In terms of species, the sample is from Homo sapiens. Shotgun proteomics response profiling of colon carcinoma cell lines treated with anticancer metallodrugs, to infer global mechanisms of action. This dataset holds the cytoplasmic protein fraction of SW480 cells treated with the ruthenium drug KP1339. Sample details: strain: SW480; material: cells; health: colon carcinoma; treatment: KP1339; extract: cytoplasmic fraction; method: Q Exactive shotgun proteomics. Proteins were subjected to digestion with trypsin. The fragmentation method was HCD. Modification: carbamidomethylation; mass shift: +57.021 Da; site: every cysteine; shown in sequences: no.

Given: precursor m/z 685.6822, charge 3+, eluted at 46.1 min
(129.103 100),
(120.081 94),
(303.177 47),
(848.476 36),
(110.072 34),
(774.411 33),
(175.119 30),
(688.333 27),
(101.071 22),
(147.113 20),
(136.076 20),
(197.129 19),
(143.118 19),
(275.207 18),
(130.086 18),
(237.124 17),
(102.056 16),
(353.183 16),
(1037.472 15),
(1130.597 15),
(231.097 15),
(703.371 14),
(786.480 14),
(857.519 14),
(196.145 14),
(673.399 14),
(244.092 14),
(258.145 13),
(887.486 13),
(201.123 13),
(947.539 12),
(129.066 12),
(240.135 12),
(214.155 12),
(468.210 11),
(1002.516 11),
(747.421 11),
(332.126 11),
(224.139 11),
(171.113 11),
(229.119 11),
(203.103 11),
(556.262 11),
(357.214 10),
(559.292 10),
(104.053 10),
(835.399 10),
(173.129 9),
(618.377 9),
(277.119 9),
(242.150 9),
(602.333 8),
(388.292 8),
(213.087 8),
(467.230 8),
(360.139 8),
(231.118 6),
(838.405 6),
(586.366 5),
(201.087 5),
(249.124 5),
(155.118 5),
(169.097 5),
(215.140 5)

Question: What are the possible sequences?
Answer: KEVMAEFSDAVTEETLKK, 99%

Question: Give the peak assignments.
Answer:
102.056 immonium E
104.053 immonium M
120.081 immonium F
129.103 y1-H2O
130.086 y1-NH3
147.113 y1
240.135 b2-H2O
258.145 b2
275.207 y2
332.126 int. MAE
357.214 b3
360.139 int. TEE
388.292 y3
559.292 b5
618.377 y5
688.333 b6
747.421 y6
835.399 b7
848.476 y7
947.539 y8
1037.472 b9

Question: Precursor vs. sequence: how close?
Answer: The computed m/z is 685.6820; the error is therefore +0.3 ppm.

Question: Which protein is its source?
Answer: Prolyl 3-hydroxylase OGFOD1 (OGFOD1, Q8N543), residues 20 to 37.

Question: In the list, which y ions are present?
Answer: y1, y2, y3, y5, y6, y7 and y8.